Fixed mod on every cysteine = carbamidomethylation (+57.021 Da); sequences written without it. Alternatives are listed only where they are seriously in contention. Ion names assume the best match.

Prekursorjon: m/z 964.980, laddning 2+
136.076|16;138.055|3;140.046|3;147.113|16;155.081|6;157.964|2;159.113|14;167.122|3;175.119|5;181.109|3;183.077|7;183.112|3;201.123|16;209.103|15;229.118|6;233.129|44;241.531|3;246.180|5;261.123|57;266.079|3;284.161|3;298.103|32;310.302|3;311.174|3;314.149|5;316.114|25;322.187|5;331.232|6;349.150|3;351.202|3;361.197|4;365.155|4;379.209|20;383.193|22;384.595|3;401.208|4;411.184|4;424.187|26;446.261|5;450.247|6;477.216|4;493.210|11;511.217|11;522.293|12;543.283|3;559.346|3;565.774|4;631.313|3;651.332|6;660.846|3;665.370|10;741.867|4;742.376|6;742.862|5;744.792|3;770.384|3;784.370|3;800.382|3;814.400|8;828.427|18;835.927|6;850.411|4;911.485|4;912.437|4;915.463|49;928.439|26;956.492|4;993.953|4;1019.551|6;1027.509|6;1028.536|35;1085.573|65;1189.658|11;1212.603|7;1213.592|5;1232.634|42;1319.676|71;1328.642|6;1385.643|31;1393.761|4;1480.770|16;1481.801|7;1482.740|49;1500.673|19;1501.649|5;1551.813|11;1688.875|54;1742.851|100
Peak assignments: nothing assigned
Sequences that fit: none found
Precursor neutral mass: 1927.945 Da

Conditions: The sample comes from Nematostella vectensis. The digestion used trypsin. MS/MS acquired on Q Exactive. Where isotope peaks gave a fragment's charge, it was converted to its singly charged m/z.